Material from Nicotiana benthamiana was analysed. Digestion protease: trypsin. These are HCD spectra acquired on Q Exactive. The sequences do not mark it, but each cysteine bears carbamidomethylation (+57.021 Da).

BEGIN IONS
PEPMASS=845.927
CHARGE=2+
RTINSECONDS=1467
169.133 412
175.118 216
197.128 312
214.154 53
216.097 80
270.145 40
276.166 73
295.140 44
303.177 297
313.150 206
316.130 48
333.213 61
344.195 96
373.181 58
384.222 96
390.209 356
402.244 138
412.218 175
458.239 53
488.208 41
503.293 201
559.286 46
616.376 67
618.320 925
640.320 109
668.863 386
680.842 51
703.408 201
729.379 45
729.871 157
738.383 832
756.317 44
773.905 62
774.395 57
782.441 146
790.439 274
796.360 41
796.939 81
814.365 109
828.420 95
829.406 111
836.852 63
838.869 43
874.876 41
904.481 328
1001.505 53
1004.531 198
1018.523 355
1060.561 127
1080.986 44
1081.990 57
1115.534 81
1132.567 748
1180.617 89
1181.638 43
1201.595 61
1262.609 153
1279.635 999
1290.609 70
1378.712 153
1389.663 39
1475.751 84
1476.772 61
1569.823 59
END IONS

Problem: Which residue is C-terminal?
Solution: R = arginine.

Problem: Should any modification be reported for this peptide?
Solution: None to report.

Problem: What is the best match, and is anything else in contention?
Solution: SGAPVFNNNSSLTVGAR
Confidence in the match: secure

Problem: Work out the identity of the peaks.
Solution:
169.133 internal-PV-CO
175.118 y1
197.128 internal-PV
216.097 b3
295.140 b4-H2O
303.177 y3
313.150 b4
344.195 internal-PVF
384.222 a5
402.244 y4
412.218 b5
458.239 internal-PVFN
503.293 y5
559.286 b6
616.376 y6
640.320 y12²⁺
703.408 y7
729.379 y14-H2O²⁺
729.871 y14-NH3²⁺
738.383 y14²⁺
773.905 y15²⁺
790.439 y8
904.481 y9
1001.505 y10-NH3
1018.523 y10
1115.534 y11-NH3
1132.567 y11
1262.609 y12-NH3
1279.635 y12
1378.712 y13
1475.751 y14

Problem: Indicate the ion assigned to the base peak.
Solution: At m/z 1279.635 the ion is y12, which denotes the last 12 residues (FNNNSSLTVGAR), charge 1+.

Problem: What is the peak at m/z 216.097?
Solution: At m/z 216.097 the ion is b3, which denotes the first 3 residues (SGA), charge 1+.

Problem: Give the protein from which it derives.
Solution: Catalase (LOC104241039, A0A1U7Y628, Nicotiana sylvestris), residues 21 to 37 (other genes whose proteins hold it: 3).

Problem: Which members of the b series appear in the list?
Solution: b3, b4, b5 and b6.